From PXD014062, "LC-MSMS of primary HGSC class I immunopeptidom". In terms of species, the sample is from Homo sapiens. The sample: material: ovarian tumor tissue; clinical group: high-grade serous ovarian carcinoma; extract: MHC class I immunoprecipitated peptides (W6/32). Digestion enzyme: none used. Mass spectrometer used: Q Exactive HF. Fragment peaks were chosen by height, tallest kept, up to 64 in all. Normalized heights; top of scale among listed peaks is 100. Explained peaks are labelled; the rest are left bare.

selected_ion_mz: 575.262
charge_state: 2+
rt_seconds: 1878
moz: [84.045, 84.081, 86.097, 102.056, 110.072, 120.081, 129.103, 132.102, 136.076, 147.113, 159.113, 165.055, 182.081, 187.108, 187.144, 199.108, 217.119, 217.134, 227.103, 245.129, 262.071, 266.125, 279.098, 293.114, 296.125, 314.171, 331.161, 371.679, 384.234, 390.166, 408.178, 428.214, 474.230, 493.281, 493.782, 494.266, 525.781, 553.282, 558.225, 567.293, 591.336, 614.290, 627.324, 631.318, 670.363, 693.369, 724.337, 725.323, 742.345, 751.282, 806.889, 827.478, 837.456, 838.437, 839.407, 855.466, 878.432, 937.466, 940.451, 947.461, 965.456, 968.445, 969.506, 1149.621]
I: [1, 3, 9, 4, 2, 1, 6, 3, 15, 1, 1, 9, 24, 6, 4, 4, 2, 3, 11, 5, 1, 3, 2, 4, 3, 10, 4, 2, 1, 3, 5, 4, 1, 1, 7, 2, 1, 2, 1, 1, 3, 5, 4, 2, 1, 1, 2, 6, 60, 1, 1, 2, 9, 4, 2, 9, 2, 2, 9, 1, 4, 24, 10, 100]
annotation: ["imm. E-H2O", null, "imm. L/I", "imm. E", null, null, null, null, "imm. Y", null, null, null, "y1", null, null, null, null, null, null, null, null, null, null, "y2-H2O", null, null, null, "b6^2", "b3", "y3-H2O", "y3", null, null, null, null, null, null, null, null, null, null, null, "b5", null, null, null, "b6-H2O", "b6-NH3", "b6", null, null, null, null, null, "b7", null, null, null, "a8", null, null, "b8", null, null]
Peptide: RINENDPEY 0.99
Matched intensity: 40%
From protein: Gamma-adducin (ADD3, Q9UEY8)
Location: 27-35
Order taken from the database: R1-N3, E4-N5